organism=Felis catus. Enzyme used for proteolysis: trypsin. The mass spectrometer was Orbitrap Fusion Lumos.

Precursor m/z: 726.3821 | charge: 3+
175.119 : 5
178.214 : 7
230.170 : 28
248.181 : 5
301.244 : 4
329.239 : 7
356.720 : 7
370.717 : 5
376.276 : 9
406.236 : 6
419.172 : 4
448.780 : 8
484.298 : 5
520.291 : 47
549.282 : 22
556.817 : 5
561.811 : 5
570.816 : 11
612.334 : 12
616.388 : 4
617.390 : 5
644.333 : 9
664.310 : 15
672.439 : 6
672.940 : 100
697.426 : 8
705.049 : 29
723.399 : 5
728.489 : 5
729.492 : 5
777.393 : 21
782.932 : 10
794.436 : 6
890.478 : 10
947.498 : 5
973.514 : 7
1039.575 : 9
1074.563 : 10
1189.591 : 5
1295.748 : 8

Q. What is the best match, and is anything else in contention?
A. [TMT6plex]-RPQEALDTM[Oxidation]ILDIC[Carbamidomethyl]TR, probability 99%

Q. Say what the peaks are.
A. y1+ = 175.119; y4+ = 549.282; y5+ = 664.310; y6+ = 777.393; y7+ = 890.478; b4++ = 370.717; b5++ = 406.236; b7+ = 1039.575; b7++ = 520.291; b8++ = 570.816; b9++ = 644.333; y3-NH3+ = 419.172; y8-CH4SO+ = 973.514; y9-CH4SO+ = 1074.563; y10-CH4SO+ = 1189.591; b4-NH3+ = 723.399; b5-NH3+ = 794.436; b8-H2O++ = 561.811; parent-CH4SO+++ = 705.049; intact tag = 230.170

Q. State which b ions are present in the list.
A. b4, b5, b7, b8 and b9.